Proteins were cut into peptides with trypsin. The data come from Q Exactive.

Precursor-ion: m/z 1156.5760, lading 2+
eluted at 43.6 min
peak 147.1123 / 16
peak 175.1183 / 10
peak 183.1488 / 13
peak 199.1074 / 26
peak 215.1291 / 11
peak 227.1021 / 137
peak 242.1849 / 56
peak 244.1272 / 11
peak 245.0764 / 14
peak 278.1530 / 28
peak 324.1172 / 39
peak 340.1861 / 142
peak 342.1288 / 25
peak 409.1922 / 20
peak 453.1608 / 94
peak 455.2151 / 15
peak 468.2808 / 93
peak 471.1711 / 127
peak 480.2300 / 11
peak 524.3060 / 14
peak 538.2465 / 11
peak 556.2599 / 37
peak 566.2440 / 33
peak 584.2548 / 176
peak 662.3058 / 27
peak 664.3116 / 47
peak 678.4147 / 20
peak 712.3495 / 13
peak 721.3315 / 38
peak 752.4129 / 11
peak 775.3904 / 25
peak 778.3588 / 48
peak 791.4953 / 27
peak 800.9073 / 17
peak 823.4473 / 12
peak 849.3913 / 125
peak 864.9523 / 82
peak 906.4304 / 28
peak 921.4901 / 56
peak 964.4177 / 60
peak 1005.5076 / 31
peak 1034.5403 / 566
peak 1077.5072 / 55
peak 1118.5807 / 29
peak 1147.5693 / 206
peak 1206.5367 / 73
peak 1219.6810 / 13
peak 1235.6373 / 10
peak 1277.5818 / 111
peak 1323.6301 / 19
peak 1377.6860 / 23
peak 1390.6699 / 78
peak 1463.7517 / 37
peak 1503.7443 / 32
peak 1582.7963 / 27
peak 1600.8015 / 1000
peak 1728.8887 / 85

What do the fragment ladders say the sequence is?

From precursor m/z 1156.5760 and charge 2+, the neutral mass comes to 2311.137 Da.

For the y series, read from the C-terminus and start from water plus a proton (19.018):
y1 147.1123: +128.0945 = K
y2 278.1530: +131.0407 = M
y3 409.1922: +131.0392 = M
y4 480.2300: +71.0378 = A
y6 664.3116: +184.0816 = perhaps P + S (order unknown)
y7 721.3315: +57.0199 = G
y8 778.3588: +57.0273 = G
y9 849.3913: +71.0325 = A
y10 964.4177: +115.0264 = D
y11 1077.5072: +113.0895 = L/I
y12 1206.5367: +129.0295 = E
y13 1277.5818: +71.0451 = A
y14 1390.6699: +113.0881 = L/I
y15 1503.7443: +113.0744 = L/I
y16 1600.8015: +97.0572 = P
y17 1728.8887: +128.0872 = K
Mass difference, last y ion to MH+: 583.26 = a gap that this step does not resolve

b-ion series, N-terminus onward, starting at 1.007 (a proton):
b2 245.0764: +244.0691 = perhaps D + E, or M(+15.99) + P (order unknown)
b3 342.1288: +97.0524 = P
b4 471.1711: +129.0423 = E
b5 584.2548: +113.0837 = L/I
b6 712.3495: +128.0947 = K
b 1235.6373: +523.2878 = a gap that this step does not resolve
b 1463.7517: +228.1144 = perhaps D + L/I, or E + V (order unknown)

From these steps alone: {244.0691}PELKPLLAELDAGG{184.0816}AMMK. L stands for leucine or isoleucine, which have the same mass.

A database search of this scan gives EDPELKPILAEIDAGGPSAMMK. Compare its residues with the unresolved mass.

244.0691 = ED (calculated 244.070)
184.0816 = PS (calculated 184.085)
Calculated mass 2311.144 Da; observed 2311.137 Da.

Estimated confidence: high
Ion assignments: y(16) (1600.8015), y(20)^2 (1034.5403), precursor-H2O^2 (1147.5693), b(5) (584.2548), int(PEL) (340.1861), int(PE) (227.1021), b(4) (471.1711), y(9) (849.3913), y(13) (1277.5818), b(4)-H2O (453.1608), int(PELK) (468.2808), y(17) (1728.8887), y(17)^2 (864.9523), y(14) (1390.6699), y(12) (1206.5367), y(10) (964.4177), int(LK) (242.1849), y(18)^2 (921.4901), y(11) (1077.5072), y(8) (778.3588), y(6) (664.3116), b(3)-H2O (324.1172), y(7) (721.3315), b(13) (1463.7517), a(5) (556.2599), b(5)-H2O (566.2440), y(15) (1503.7443), y(2) (278.1530), y(16)-H2O (1582.7963), int(PE-CO) (199.1074), b(3) (342.1288), int(PELKPI) (678.4147), y(3) (409.1922), y(16)^2 (800.9073), y(1) (147.1123), int(DPEL) (455.2151), int(PILAE) (524.3060), b(2) (245.0764), b(6) (712.3495), y(4) (480.2300), b(11) (1235.6373)